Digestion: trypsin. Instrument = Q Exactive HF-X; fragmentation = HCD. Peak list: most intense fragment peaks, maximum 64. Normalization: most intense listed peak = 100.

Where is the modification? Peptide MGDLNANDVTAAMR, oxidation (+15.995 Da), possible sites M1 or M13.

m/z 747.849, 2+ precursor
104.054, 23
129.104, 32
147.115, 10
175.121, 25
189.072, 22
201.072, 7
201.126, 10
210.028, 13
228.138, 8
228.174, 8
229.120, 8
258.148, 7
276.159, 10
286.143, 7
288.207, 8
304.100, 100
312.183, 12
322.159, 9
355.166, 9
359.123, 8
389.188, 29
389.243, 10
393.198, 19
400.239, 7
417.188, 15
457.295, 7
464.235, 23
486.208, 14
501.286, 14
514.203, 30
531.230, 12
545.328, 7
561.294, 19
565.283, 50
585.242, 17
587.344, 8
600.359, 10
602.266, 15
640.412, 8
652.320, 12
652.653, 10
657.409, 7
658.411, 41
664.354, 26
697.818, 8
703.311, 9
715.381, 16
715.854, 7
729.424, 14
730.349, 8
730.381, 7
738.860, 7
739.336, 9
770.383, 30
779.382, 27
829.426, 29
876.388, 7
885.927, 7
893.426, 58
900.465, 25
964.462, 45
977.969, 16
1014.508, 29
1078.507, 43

The site is M13: MGDLNANDVTAAM(ox)R. Fits M13, not M1: b3 at 304.100, y5 at 565.283 and y8 at 893.426.

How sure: firm, 99%
Labelled peaks: 104.054 is imm M, 175.121 is y1, 189.072 is b2, 201.126 is internal-VT, 228.138 is internal-LN, 229.120 is internal-DL, 286.143 is internal-GDL, 304.100 is b3, 322.159 is y2, 389.188 is a4, 393.198 is y3, 417.188 is b4, 464.235 is y4, 501.286 is y5-CH4SO, 514.203 is b5-NH3, 531.230 is b5, 565.283 is y5, 585.242 is b6-NH3, 600.359 is y6-CH4SO, 602.266 is b6, 664.354 is y6, 715.381 is y7-CH4SO, 739.336 is precursor-NH3++, 779.382 is y7, 829.426 is y8-CH4SO, 893.426 is y8, 900.465 is y9-CH4SO, 964.462 is y9, 1014.508 is y10-CH4SO, 1078.507 is y10